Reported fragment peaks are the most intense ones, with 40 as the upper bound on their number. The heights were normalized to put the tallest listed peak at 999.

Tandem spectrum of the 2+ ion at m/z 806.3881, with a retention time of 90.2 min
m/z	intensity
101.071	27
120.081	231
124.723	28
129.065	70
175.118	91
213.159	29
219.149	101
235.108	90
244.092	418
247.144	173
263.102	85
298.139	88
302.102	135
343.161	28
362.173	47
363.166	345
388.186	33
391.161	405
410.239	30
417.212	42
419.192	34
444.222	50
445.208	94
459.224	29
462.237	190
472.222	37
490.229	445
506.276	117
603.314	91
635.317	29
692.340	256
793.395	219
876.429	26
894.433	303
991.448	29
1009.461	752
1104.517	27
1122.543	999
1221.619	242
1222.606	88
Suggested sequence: GADFVIDTTGESLMR (0.99)
Modified residues: none
Molecular formula: C68H110N18O25S
Calculated monoisotopic mass: 1610.7610 Da
Precursor error: +0.4 ppm
Intensity explained: 89%
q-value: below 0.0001
Source protein: Tagatose-6-phosphate kinase (BSQ49_00325, A0A3Q8CAS1)
Residues: 155-169
Species: Liquorilactobacillus hordei
Observed mass: 1610.762 Da
Annotated peaks:
101.071	27	a2
120.081	231	F immonium
124.723	28	none
129.065	70	b2
175.118	91	y1
213.159	29	int(VI)
219.149	101	int(FV-CO)
235.108	90	int(DF-CO)
244.092	418	b3
247.144	173	int(FV)
263.102	85	int(DF)
298.139	88	none
302.102	135	none
343.161	28	none
362.173	47	int(DFV)
363.166	345	a4
388.186	33	none
391.161	405	b4
410.239	30	none
417.212	42	none
419.192	34	none
444.222	50	none
445.208	94	none
459.224	29	none
462.237	190	a5
472.222	37	b5-H2O
490.229	445	b5
506.276	117	y4
603.314	91	b6
635.317	29	y5
692.340	256	y6
793.395	219	y7
876.429	26	y8-H2O
894.433	303	y8
991.448	29	y9-H2O
1009.461	752	y9
1104.517	27	none
1122.543	999	y10
1221.619	242	y11
1222.606	88	none

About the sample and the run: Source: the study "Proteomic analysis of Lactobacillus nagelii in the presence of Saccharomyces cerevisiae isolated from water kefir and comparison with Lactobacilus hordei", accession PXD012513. Sample details: organism: Liquorilactobacillus hordei; strain: TMW 1.1822; material: whole culture cells; treatment: none (single culture); time: 10 hour; medium: water kefir medium. Enzyme used for proteolysis: trypsin. Fragmentation was carried out by HCD, with Q Exactive HF as the instrument.